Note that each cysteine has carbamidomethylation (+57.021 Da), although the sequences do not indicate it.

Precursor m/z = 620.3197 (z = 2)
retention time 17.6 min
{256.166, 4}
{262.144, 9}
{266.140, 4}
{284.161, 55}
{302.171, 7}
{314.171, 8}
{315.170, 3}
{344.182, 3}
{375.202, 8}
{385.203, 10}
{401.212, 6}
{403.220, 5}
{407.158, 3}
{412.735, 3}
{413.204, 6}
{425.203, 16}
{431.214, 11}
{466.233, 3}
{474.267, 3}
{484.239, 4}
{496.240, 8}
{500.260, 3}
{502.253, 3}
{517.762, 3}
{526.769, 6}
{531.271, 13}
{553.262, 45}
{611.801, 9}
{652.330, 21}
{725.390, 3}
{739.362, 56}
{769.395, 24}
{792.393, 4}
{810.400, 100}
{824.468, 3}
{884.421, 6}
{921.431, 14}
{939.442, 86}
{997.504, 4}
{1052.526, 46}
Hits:
- ELLDPATNPNR (90%)
Calculated mass: 1238.6255 Da; Bond coverage: 4 of 10; Source protein: Molybdopterin oxidoreductase, iron-sulfur binding subunit (MXAN_6079, Q1CZF9); Protein positions: 480-490; Taxon: Myxococcus xanthus; Neutral mass: 1238.625 Da
Fragment annotation:
{256.166, 4} ?
{262.144, 9} ?
{266.140, 4} ?
{284.161, 55} ?
{302.171, 7} ?
{314.171, 8} ?
{315.170, 3} ?
{344.182, 3} ?
{375.202, 8} ?
{385.203, 10} y7(2+)
{401.212, 6} ?
{403.220, 5} ?
{407.158, 3} ?
{412.735, 3} ?
{413.204, 6} ?
{425.203, 16} ?
{431.214, 11} ?
{466.233, 3} ?
{474.267, 3} ?
{484.239, 4} ?
{496.240, 8} ?
{500.260, 3} y4
{502.253, 3} ?
{517.762, 3} ?
{526.769, 6} ?
{531.271, 13} ?
{553.262, 45} ?
{611.801, 9} precursor-17(2+)
{652.330, 21} ?
{725.390, 3} ?
{739.362, 56} ?
{769.395, 24} y7
{792.393, 4} ?
{810.400, 100} ?
{824.468, 3} ?
{884.421, 6} y8
{921.431, 14} ?
{939.442, 86} ?
{997.504, 4} y9
{1052.526, 46} ?

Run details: Sample species: Myxococcus xanthus DK 1622. Sample details: strain: DK1622 background; material: cells. Proteolytic enzyme: trypsin. Fragmentation: HCD; instrument: Orbitrap Exploris 480.